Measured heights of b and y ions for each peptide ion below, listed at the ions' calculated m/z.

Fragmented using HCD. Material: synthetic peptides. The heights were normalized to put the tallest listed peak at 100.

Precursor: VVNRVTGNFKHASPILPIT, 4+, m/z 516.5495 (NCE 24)
120.066 / 52 y1; 199.144 / 4 b2; 233.150 / 7 y2; 330.202 / 10 y3; 470.925 / 5 b13(3+)
494.272 / 7 b9(2+); 499.280 / 2 y14(3+); 503.276 / 14 b14(3+); 532.303 / 7 y15(3+); 540.970 / 33 b15(3+)
578.665 / 100 b16(3+); 611.016 / 62 b17(3+); 648.711 / 6 b18(3+); 662.368 / 3 b12(2+); 705.884 / 10 b13(2+)
754.410 / 5 b14(2+); 810.952 / 38 b15(2+); 867.494 / 43 b16(2+)

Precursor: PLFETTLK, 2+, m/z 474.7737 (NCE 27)
147.113 / 10 y1; 211.144 / 37 b2; 260.197 / 6 y2; 358.213 / 3 b3; 361.245 / 3 y3
426.247 / 1 y7(2+); 462.292 / 7 y4; 487.255 / 3 b4; 588.303 / 2 b5; 591.335 / 13 y5
689.350 / 2 b6; 738.403 / 100 y6; 851.487 / 38 y7

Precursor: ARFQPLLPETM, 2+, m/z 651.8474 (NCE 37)
150.058 / 27 y1; 228.146 / 4 b2; 251.106 / 41 y2; 300.666 / 10 b5(2+); 357.208 / 3 b6(2+)
375.214 / 7 b3; 380.149 / 3 y3; 477.201 / 29 y4; 503.272 / 30 b4; 590.285 / 4 y5
713.409 / 43 b6; 826.493 / 100 b7; 1052.589 / 26 b9; 1153.636 / 3 b10

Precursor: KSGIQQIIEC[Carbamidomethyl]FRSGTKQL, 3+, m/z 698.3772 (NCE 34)
132.102 / 32 y1; 137.081 / 2 b3(2+); 216.134 / 20 b2; 257.653 / 11 b5(2+); 260.160 / 36 y2
273.156 / 6 b3; 321.682 / 16 b6(2+); 378.224 / 6 b7(2+); 388.255 / 12 y3; 499.287 / 3 b9(2+)
514.298 / 24 b5; 548.782 / 7 y9(2+); 579.303 / 2 b10(2+); 613.303 / 8 y10(2+); 633.357 / 9 y6
642.357 / 59 b6; 669.845 / 10 y11(2+); 726.387 / 10 y12(2+); 730.888 / 9 b12(2+); 755.441 / 41 b7
774.404 / 3 b13(2+); 802.914 / 6 b14(2+); 853.438 / 23 b15(2+); 854.446 / 21 y14(2+); 868.525 / 14 b8
917.486 / 100 b16(2+); 936.526 / 7 y8; 939.499 / 6 y16(2+); 981.515 / 5 b17(2+); 983.015 / 16 y17(2+)
997.568 / 6 b9; 1096.557 / 15 y9; 1225.599 / 22 y10; 1338.683 / 11 y11

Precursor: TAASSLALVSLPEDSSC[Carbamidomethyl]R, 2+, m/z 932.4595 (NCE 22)
173.092 / 1 b2; 175.119 / 1 y1; 244.129 / 1 b3; 331.161 / 2 b4; 335.150 / 1 y2
418.193 / 1 b5; 422.182 / 1 y3; 509.214 / 4 y4; 531.277 / 6 b6; 602.314 / 12 b7
624.241 / 2 y5; 715.398 / 19 b8; 753.283 / 1 y6; 810.898 / 1 y15(2+); 814.467 / 25 b9
846.417 / 1 y16(2+); 850.336 / 100 y7; 901.499 / 10 b10; 963.420 / 30 y8; 1014.583 / 4 b11
1050.452 / 84 y9; 1149.521 / 41 y10; 1262.604 / 24 y11; 1333.642 / 19 y12; 1446.726 / 3 y13
1533.758 / 2 y14; 1620.790 / 1 y15

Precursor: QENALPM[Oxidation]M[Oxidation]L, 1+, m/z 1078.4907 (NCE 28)
258.108 / 1 b2; 279.137 / 3 y2; 372.151 / 1 b3; 426.173 / 7 y3; 443.188 / 5 b4
523.225 / 100 y4; 556.273 / 4 b5; 636.310 / 4 y5; 707.347 / 1 y6

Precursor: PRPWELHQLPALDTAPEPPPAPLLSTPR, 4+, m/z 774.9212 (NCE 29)
175.119 / 1 y1; 254.161 / 2 b2; 272.172 / 1 y2; 373.219 / 1 y3; 392.240 / 5 y7(2+)
427.758 / 1 y8(2+); 458.743 / 1 b7(2+); 460.251 / 2 y4; 476.285 / 4 y9(2+); 518.612 / 1 b13(3+)
522.772 / 2 b8(2+); 524.811 / 27 y10(2+); 537.293 / 1 b4; 552.295 / 1 b14(3+); 573.336 / 100 y5
573.338 / 100 y11(2+); 575.974 / 1 b15(3+); 579.314 / 4 b9(2+); 608.325 / 1 b16(3+); 627.841 / 1 b10(2+)
651.339 / 1 b17(3+); 663.359 / 5 b11(2+); 666.336 / 1 b5; 683.690 / 2 b18(3+); 686.385 / 4 y13(2+)
716.041 / 1 b19(3+); 719.901 / 4 b12(2+); 721.904 / 1 y14(2+); 748.392 / 1 b20(3+); 777.415 / 7 b13(2+)
779.420 / 1 b6; 783.472 / 7 y7; 827.939 / 5 b14(2+); 863.457 / 20 b15(2+); 911.984 / 1 b16(2+)
916.479 / 1 b7; 951.562 / 10 y9; 976.505 / 21 b17(2+); 1025.031 / 1 b18(2+); 1044.537 / 1 b8
1048.615 / 8 y10; 1145.668 / 7 y11; 1157.603 / 5 b21(2+); 1157.621 / 5 b9; 1159.629 / 1 y22(2+)
1274.710 / 1 y12; 1325.711 / 1 b11; 1371.763 / 1 y13; 1438.795 / 1 b12; 1553.822 / 1 b13
1725.907 / 1 b15